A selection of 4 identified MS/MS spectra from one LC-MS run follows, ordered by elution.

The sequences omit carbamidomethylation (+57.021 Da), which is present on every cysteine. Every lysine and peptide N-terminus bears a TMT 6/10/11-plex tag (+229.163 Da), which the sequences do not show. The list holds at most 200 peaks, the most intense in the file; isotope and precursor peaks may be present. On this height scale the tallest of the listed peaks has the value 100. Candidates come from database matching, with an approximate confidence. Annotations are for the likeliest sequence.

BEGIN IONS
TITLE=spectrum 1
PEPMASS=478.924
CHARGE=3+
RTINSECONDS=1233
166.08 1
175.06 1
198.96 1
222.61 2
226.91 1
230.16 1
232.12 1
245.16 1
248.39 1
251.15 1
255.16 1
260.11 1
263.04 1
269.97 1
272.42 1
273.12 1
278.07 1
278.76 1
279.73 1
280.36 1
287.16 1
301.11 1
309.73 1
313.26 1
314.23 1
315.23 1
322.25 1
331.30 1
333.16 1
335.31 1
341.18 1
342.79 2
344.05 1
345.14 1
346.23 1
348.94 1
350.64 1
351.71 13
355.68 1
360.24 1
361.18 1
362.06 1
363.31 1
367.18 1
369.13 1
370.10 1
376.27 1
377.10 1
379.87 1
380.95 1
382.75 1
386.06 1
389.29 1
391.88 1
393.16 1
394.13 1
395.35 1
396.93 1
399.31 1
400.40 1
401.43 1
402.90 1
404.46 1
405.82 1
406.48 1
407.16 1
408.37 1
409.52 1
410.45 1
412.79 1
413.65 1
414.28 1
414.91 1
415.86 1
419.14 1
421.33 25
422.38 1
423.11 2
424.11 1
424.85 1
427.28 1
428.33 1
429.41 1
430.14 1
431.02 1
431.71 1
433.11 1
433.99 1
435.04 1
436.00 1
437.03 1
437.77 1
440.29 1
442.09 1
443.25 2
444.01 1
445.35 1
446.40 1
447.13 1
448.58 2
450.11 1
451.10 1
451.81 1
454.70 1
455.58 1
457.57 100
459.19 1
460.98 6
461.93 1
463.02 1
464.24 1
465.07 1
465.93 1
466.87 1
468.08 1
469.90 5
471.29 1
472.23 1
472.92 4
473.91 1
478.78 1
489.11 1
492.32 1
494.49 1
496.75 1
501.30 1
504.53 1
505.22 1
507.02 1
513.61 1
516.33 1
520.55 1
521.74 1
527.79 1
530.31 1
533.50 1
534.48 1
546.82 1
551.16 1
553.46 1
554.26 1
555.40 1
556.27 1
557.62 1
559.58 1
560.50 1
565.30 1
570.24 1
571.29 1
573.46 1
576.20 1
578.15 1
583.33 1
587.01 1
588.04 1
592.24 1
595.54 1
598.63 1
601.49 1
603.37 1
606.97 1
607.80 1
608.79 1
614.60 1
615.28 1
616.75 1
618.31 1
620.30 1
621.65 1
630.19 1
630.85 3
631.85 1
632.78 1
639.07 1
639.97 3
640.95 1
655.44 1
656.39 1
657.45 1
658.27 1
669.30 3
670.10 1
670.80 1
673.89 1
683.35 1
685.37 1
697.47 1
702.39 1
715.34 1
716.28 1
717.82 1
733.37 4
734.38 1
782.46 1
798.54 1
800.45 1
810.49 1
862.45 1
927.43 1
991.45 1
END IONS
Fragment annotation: y3²⁺ +LRR 222.61 | y5²⁺ +EE 351.71 | b4 733.37 | b8²⁺ 630.85 | precursor-H2O³⁺ 472.92 | b4 isotope 734.38
Match: LQM(+15.99)DEELRR
Confidence: 90%
Theoretical neutral mass: 1433.7500 Da

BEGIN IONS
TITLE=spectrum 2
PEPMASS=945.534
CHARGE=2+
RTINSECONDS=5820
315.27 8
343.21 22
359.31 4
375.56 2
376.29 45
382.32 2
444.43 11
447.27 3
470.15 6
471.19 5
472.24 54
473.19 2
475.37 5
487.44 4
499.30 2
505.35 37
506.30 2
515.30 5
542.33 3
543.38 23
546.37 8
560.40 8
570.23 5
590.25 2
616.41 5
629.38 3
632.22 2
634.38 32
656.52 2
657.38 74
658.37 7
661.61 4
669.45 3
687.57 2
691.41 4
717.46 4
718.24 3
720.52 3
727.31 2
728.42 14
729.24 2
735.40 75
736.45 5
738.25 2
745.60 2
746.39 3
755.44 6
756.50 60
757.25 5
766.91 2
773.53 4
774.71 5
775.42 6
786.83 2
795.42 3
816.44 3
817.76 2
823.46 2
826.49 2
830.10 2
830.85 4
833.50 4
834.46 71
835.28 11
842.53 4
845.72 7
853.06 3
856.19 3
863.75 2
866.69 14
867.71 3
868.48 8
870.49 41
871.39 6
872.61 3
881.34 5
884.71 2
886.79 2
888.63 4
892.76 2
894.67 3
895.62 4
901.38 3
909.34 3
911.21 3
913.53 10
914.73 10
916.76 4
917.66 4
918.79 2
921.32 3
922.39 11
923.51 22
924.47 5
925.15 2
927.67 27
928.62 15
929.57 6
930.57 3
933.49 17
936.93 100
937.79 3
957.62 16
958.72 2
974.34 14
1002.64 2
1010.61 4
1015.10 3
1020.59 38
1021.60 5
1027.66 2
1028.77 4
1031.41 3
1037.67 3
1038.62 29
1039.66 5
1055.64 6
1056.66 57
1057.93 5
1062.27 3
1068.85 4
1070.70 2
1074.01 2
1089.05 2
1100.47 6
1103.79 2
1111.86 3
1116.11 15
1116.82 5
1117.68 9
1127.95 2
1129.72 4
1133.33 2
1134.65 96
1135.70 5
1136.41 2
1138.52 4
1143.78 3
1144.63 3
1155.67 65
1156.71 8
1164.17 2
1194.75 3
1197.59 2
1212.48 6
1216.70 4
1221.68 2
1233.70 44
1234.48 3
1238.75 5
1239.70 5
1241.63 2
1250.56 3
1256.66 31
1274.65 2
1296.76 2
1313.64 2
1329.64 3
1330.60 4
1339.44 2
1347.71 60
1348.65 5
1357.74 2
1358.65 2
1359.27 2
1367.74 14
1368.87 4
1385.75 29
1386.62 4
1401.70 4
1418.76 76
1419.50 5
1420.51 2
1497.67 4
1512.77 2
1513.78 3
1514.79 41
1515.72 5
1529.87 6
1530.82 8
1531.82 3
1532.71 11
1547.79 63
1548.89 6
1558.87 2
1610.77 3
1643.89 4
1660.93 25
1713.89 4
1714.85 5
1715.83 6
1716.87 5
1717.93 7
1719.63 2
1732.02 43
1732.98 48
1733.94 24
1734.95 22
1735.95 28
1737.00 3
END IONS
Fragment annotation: y1 +K 376.29 | y2 +E 505.35 | y3 +E 634.38 | y4 +T 735.40 | y5 +V 834.46 | y6 +V 933.49 | y7 +S 1020.59 | y8 +N 1134.65 | y9 +V 1233.70 | y10 +N 1347.71 | y11 +A 1418.76 | y12 +E 1547.79 | b1 +I 343.21 | b2 +E 472.24 | b3 +A 543.38 | b4 +N 657.38 | b5 +V 756.50 | b6 +N 870.49 | b7 +S 957.62 | b8 +V 1056.66 | b9 +V 1155.67 | b10 +T 1256.66 | b11 +E 1385.75 | b12 +E 1514.79 | y5-H2O 816.44 | y7-H2O 1002.64 | y8-NH3 1117.68 | y9-NH3 1216.70 | y11-NH3 1401.70 | y12-H2O 1529.87 | y12-NH3 1530.82 | b8-H2O 1038.62 | b10-H2O 1238.75 | b11-H2O 1367.74 | a1 315.27 | a2 444.43 | a3 515.30 | a4 629.38 | a5 728.42 | precursor-H2O²⁺ 936.93 | b2 isotope 473.19 | y2 isotope 506.30 | b4 isotope 658.37 | y4 isotope 736.45 | y5 isotope 835.28 | b6 isotope 871.39 | b7 isotope 958.72 | y7 isotope 1021.60 | y8 isotope 1135.70 | b9 isotope 1156.71 | y10 isotope 1348.65 | b11-H2O isotope 1368.87 | b11 isotope 1386.62 | b12 isotope 1515.72 | y12-NH3 isotope 1531.82 | y12 isotope 1548.89
Match: IEANVNSVVTEEK
Confidence: 99%
Theoretical neutral mass: 1889.0512 Da

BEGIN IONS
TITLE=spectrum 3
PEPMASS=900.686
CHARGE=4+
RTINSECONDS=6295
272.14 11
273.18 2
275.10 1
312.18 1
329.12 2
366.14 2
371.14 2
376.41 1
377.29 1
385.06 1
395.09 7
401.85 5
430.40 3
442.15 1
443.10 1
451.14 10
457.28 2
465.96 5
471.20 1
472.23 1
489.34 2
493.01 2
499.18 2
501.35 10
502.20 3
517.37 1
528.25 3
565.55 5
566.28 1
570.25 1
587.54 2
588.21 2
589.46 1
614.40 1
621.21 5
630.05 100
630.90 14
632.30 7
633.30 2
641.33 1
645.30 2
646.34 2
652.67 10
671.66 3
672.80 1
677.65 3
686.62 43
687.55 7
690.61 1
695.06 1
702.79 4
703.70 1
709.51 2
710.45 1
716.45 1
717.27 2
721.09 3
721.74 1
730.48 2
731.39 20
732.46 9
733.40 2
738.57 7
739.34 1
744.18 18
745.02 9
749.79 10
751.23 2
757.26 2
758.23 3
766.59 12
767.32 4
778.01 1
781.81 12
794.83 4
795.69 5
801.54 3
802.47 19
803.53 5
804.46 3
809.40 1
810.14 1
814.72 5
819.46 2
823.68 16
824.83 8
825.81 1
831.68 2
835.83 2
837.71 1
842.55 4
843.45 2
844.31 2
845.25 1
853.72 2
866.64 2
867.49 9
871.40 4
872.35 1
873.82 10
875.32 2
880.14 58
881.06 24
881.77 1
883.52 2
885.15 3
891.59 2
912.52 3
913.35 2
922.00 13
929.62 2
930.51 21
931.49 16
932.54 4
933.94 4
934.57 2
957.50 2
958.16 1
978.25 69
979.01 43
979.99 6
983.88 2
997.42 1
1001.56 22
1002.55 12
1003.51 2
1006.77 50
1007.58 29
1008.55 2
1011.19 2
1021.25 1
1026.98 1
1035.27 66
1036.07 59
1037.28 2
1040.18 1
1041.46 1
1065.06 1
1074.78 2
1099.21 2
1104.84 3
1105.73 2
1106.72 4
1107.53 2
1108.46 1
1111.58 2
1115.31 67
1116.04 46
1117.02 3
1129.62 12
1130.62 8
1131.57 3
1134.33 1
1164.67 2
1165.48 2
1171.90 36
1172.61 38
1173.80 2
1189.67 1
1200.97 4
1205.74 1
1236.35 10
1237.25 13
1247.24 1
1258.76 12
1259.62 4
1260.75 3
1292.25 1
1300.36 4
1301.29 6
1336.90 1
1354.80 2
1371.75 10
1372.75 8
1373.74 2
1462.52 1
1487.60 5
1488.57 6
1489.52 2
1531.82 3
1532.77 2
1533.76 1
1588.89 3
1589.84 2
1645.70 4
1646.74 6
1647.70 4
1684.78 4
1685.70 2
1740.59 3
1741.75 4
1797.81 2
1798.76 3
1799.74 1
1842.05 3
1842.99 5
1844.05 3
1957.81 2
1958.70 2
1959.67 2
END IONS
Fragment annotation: y2 +PR 272.14 | y16²⁺ 831.68 | y17²⁺ +P 880.14 | y18²⁺ +V 929.62 | y19²⁺ +P 978.25 | y19³⁺ 652.67 | y20²⁺ +G 1006.77 | y21²⁺ +G 1035.27 | y22²⁺ +C 1115.31 | y23²⁺ +L 1171.90 | y23³⁺ 781.81 | y24²⁺ +E 1236.35 | y25²⁺ +Q 1300.36 | y25³⁺ 867.49 | b2 +SL 430.40 | b4 +SD 632.30 | b5 +V 731.39 | b6 +A 802.47 | b7 +Q 930.51 | b8 +A 1001.56 | b8²⁺ 501.35 | b9 +Q 1129.62 | b10 +E 1258.76 | b10²⁺ 630.05 | b11 +L 1371.75 | b11²⁺ 686.62 | b12 +C 1531.82 | b12²⁺ 766.59 | b13 +G 1588.89 | b14 +G 1645.70 | b14²⁺ 823.68 | b16 +PV 1842.05 | b11-NH3 1354.80 | b4 isotope 633.30 | b5 isotope 732.46 | b6 isotope 803.53 | b8 isotope 1002.55 | b9 isotope 1130.62 | b10 isotope 1259.62 | b11 isotope 1372.75 | b12 isotope 1532.77 | b13 isotope 1589.84
Match: SLSDVAQAQELCGGPVPGEAPNGQGCLHPGDPR
Confidence: 99%
Theoretical neutral mass: 3598.7096 Da

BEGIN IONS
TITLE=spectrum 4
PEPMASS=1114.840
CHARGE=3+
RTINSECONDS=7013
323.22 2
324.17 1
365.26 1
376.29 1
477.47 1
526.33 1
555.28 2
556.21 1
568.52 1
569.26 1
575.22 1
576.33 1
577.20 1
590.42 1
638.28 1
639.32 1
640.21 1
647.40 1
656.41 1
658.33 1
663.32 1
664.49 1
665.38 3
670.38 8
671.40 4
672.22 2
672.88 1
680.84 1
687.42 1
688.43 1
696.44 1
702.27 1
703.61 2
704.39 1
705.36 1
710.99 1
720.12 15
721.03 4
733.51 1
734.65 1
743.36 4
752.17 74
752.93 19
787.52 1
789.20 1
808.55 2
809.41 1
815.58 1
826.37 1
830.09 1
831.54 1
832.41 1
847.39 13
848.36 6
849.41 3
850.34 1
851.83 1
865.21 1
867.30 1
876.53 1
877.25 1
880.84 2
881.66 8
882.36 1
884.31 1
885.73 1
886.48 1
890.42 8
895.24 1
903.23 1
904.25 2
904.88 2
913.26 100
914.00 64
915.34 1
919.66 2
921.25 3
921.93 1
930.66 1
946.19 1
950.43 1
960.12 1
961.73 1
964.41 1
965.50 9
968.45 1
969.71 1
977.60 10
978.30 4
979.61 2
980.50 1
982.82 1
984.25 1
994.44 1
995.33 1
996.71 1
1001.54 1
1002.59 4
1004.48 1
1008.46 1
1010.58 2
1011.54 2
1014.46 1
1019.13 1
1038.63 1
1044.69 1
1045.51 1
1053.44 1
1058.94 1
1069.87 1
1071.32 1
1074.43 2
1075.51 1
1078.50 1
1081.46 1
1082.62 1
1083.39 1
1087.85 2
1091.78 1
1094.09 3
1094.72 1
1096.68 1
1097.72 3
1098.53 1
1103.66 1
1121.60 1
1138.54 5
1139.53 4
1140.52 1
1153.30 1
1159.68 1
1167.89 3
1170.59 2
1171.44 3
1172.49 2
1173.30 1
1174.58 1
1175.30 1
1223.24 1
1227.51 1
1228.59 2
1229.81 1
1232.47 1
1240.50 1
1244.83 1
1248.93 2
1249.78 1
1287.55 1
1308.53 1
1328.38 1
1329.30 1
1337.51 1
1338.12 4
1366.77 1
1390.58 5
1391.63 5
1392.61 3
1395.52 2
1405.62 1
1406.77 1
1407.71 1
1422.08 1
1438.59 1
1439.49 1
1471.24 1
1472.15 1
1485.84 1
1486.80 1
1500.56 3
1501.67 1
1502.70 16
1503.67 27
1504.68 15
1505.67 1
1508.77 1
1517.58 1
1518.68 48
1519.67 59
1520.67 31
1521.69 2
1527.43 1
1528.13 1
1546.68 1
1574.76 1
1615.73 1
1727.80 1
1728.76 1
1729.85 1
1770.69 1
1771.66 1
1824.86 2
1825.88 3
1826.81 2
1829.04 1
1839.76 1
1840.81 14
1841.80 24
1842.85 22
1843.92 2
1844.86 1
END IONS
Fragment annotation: y8 847.39 | y11 +GSM(+15.99) 1138.54 | y15 1502.70 | y15²⁺ 752.17 | y19 1824.86 | y19²⁺ 913.26 | b4 670.38 | b6 +PN 881.66 | b7 +E 1010.58 | b10 +CGY 1390.58 | b11 +Q 1518.68 | b15 1840.81 | b19-H2O²⁺ 1094.09 | b4 isotope 671.40 | y8 isotope 848.36 | y11 isotope 1139.53 | y19 isotope 1825.88
Match: DPLDPNECGYQPPGAPPGLGSM(+15.99)PSSSCGPR
Confidence: 99%
Theoretical neutral mass: 3341.4954 Da

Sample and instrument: Sample from Homo sapiens. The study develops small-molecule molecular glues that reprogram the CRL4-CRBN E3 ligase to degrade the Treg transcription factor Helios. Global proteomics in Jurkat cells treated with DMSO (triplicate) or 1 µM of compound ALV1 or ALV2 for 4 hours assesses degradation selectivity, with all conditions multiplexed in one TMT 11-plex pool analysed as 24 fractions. Proteins were cut into peptides with trypsin. Note that the data were acquired on Orbitrap Fusion Lumos with CID fragmentation. MS2 resolution: low (0.5 m/z tolerance).